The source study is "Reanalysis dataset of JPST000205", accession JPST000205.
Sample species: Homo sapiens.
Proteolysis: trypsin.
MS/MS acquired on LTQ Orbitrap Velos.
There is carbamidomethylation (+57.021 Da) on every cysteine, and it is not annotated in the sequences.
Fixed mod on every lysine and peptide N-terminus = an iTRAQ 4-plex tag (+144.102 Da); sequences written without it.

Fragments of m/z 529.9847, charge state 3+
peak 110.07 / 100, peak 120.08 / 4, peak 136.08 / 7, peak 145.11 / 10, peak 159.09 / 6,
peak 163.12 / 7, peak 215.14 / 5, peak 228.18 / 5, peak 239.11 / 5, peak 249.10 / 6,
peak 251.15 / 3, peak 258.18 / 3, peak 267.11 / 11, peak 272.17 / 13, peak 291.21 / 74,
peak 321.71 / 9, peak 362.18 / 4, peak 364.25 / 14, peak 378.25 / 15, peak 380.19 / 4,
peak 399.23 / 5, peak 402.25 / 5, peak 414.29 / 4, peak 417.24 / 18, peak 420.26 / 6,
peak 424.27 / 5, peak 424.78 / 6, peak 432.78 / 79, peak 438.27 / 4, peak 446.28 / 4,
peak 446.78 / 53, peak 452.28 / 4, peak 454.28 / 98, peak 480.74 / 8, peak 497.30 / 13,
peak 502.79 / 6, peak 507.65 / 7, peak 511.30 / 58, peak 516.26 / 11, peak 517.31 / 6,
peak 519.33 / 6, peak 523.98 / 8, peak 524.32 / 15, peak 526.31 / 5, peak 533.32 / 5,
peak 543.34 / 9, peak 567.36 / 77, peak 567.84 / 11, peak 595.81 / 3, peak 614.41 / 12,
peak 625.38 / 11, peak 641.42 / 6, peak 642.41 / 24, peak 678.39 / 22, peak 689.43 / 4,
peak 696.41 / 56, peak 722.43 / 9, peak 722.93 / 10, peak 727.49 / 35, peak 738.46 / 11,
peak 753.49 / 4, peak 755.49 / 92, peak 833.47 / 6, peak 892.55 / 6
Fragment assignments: 110.07: Imm-H, 454.28: y2, 755.49: b5, 567.36: y3, 291.21: y1, 511.30: b7++, 696.41: y4, 446.78: b6++, 727.49: a5, 642.41: b4, 678.39: y4-H2O, 417.24: y5++, 524.32: precursor-NH3+++, 378.25: b5++, 272.17: b3++, 614.41: a4, 567.84: b8++, 625.38: b4-NH3, 738.46: b5-NH3, 267.11: int. HE, 145.11: whole tag, 543.34: b3, 321.71: b4++, 523.98: precursor-H2O+++, 136.08: Imm-Y, 249.10: int. HE-H2O, 892.55: b6, 502.79: b7-NH3++, 833.47: y5, 526.31: b3-NH3, 239.11: int. HE-CO, 380.19: int. LHE, 414.29: b2, 362.18: int. LHE-H2O, 438.27: b6-NH3++, 251.15: int. LH
Best match: LREVLHELYK
How sure: secure, 99%
Calculated monoisotopic mass: 1586.9388 Da | Explained intensity: 78% | From protein: V-type proton ATPase subunit C 1 (ATP6V1C1, P21283) | Residues: 331-340 | Species: Homo sapiens | Order not fixed by the main ion series: L1-R2